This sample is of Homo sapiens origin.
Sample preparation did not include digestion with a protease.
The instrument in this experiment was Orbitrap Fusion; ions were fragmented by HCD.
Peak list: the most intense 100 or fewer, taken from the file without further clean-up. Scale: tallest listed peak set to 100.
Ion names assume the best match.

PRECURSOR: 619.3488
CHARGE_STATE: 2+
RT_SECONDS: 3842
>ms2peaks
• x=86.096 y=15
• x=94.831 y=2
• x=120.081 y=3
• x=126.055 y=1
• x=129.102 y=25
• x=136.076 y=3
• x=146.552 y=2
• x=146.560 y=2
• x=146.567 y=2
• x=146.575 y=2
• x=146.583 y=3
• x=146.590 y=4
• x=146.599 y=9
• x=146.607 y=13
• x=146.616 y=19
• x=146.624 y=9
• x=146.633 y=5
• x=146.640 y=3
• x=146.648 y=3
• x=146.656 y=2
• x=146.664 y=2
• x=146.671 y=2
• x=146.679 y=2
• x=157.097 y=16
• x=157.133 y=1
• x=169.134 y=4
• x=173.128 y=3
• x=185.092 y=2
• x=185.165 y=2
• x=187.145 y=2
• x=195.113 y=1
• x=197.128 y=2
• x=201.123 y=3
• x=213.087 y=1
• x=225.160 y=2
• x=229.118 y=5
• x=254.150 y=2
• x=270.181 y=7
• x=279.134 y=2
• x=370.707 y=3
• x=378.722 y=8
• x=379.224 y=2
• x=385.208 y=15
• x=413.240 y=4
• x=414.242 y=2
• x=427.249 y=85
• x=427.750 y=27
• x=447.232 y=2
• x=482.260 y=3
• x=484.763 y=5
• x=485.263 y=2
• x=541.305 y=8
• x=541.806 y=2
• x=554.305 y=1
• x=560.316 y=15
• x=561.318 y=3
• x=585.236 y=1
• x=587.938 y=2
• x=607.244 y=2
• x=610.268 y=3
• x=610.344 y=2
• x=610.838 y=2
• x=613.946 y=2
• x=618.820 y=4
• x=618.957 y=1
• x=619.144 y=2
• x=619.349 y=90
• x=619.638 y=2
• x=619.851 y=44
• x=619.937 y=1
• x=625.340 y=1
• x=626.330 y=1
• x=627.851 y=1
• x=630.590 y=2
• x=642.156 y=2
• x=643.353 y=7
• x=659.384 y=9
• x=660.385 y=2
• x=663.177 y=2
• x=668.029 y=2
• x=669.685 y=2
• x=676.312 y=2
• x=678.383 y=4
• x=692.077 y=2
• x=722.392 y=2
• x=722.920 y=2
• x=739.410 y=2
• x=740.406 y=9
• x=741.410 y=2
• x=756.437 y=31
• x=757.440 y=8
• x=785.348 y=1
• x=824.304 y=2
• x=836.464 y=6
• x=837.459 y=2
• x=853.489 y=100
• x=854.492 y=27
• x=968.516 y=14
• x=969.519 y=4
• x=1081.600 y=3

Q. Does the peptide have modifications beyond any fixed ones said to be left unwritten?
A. None to report.

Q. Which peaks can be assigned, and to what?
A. 560.316 y5, 659.384 y6 +V, 756.437 y7 +P, 378.722 y7++, 853.489 y8 +P, 427.249 y8++, 968.516 y9 +D, 484.763 y9++, 1081.600 y10 +L, 541.305 y10++, 157.097 b2 +GV, 270.181 b3 +L, 385.208 b4 +D, 482.260 b5 +P, 678.383 b7 +PV, 739.410 y7-NH3, 836.464 y8-NH3, 129.102 a2, 610.344 precursor-H2O++, 610.838 precursor-NH3++, 619.349 precursor++, 169.134 internal PV-CO, 185.092 internal DP-CO, 195.113 internal PP, 197.128 internal PV, 201.123 internal LD-CO, 213.087 internal DP, 229.118 internal LD, 254.150 internal PVG, 625.340 internal PVGNTR, 86.096 imm. L/I, 379.224 y7++ 13C, 427.750 y8++ 13C, 485.263 y9++ 13C, 541.806 y10++ 13C, 561.318 y5 13C, 619.851 precursor++ 13C, 660.385 y6 13C, 757.440 y7 13C, 854.492 y8 13C, 969.519 y9 13C

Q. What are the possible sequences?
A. GVLDPPVGNTRL
Conf.: 0.99
Other candidates: nothing close

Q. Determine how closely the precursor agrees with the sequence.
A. The error is +0.3 ppm, given a calculated m/z of 619.3486.